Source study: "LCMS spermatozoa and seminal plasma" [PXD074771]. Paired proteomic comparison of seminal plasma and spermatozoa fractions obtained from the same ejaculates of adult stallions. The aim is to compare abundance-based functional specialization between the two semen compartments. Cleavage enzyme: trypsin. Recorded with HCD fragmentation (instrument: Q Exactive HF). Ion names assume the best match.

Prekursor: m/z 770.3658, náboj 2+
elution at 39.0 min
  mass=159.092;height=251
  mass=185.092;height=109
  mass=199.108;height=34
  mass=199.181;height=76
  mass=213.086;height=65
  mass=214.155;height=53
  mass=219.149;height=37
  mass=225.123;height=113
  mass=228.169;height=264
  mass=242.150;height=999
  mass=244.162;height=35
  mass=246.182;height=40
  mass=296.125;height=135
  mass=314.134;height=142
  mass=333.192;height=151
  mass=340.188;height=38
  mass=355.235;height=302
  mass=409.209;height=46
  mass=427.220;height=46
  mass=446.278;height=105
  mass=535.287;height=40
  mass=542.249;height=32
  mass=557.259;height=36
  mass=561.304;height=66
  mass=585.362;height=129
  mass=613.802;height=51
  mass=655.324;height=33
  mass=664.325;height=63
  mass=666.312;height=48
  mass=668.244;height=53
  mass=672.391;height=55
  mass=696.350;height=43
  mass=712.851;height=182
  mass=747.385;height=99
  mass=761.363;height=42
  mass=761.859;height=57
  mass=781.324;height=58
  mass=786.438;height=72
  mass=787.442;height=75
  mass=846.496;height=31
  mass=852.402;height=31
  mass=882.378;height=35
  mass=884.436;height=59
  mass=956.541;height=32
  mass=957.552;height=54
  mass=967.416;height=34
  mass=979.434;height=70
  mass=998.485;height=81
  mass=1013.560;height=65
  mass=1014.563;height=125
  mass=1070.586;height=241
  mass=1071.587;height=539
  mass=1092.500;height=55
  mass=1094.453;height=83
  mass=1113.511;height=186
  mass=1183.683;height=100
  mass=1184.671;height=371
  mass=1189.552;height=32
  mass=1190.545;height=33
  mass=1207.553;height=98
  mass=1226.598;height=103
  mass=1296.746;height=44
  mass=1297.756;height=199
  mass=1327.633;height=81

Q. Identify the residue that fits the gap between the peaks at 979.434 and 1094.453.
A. The separation is 115.019, consistent with aspartate (D) at residue mass 115.027.

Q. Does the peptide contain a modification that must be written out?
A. No reportable modification.

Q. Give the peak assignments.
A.
159.092	imm(W)
1113.511	y8
712.851	y11 2+
333.192	y2
314.134	b3
296.125	b3-H2O
185.092	a2
446.278	y3
1226.598	y9
747.385	y5
1094.453	b9
1327.633	y10
998.485	y7
979.434	b8
561.304	y4
213.086	b2
664.325	y10 2+
884.436	y6
761.859	prec-NH3 2+
613.802	y9 2+
409.209	b4-H2O
427.220	b4
761.363	prec-H2O 2+
557.259	y8 2+
655.324	y10-H2O 2+
542.249	b5

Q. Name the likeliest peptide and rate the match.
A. DPTLDNHWDLWK [99%]
Likely interfering peptide: LQIIGGGINSPLEVK, 2+, precursor 769.45. Ions: b2 242.150, y2 246.182, b3 355.235, y5 585.362, y6 672.391, y7 786.438, y9 956.541, y10 1013.560, y11 1070.586, y13 1296.746